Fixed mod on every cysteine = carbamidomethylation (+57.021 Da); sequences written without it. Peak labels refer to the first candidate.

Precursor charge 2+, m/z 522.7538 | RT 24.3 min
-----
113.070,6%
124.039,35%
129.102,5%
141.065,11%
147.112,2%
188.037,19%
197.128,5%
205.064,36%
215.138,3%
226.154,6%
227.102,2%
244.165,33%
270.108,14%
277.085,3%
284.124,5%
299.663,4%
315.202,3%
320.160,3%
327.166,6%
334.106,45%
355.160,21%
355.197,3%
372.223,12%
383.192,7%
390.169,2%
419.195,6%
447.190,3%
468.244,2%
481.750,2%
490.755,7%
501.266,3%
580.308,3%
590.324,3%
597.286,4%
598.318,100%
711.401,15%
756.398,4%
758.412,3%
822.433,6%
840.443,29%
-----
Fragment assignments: 129.102 (y1-H2O) | 141.065 (b2-CH4SO) | 147.112 (y1) | 205.064 (b2) | 226.154 (y2-H2O) | 227.102 (int PE) | 244.165 (y2) | 270.108 (b3-CH4SO) | 277.085 (int M[Oxidation]E) | 284.124 (int PEG) | 299.663 (y6++) | 315.202 (y3) | 334.106 (b3) | 355.160 (int PEGA) | 355.197 (y4-NH3) | 372.223 (y4) | 383.192 (b4-CH4SO) | 390.169 (int M[Oxidation]EI) | 419.195 (a4) | 447.190 (b4) | 490.755 (prec-CH4SO++) | 501.266 (y5) | 580.308 (y6-H2O) | 598.318 (y6) | 711.401 (y7) | 822.433 (y8-H2O) | 840.443 (y8)
Ranking:
  GM[Oxidation]EIPEGAPK (prob. 0.99)
PTMs: oxidation on M2 | Chemical formula: C44H73N11O16S | Calculated monoisotopic mass: 1043.4957 Da | Backbone bonds with an ion: 8 of 9 | Observed mass: 1043.493 Da

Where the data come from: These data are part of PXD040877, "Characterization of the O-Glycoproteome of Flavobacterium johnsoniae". Biological source: Flavobacterium johnsoniae UW101. Sample conditions: strain: UW101; extract: SDS-PAGE gel bands, trypsin digest. Protease for the digest: trypsin. Instrument: Orbitrap Fusion Lumos.